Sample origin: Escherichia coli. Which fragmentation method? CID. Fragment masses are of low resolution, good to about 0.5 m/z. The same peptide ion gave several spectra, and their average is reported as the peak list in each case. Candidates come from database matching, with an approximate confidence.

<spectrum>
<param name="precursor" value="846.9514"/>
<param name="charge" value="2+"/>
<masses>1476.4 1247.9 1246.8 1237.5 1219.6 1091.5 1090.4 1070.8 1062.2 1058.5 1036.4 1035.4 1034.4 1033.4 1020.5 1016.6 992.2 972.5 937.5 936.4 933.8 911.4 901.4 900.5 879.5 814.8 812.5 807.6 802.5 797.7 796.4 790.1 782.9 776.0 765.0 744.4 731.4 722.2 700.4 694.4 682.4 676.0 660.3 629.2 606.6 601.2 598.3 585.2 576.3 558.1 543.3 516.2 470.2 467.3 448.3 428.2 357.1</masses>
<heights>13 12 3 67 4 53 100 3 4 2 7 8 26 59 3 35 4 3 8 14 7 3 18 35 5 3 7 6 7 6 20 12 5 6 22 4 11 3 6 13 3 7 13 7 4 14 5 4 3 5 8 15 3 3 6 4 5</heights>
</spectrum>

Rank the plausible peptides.
VDKIFGPGNAFVTEAK, 99%

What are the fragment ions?
428.2 a4, 585.2 b5-H2O, 660.3 b6, 676.0 y13++, 694.4 y6, 765.0 b15-H2O++, 796.4 b8-H2O, 879.5 y8, 911.4 b9-NH3, 936.4 y9, 937.5 y9 13C, 1033.4 y10, 1034.4 y10 13C, 1090.4 y11, 1091.5 y11 13C, 1219.6 y12-H2O, 1237.5 y12

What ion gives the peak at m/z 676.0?
m/z 676.0 is due to y13++, that is, the last 13 residues (IFGPGNAFVTEAK), charge 2+.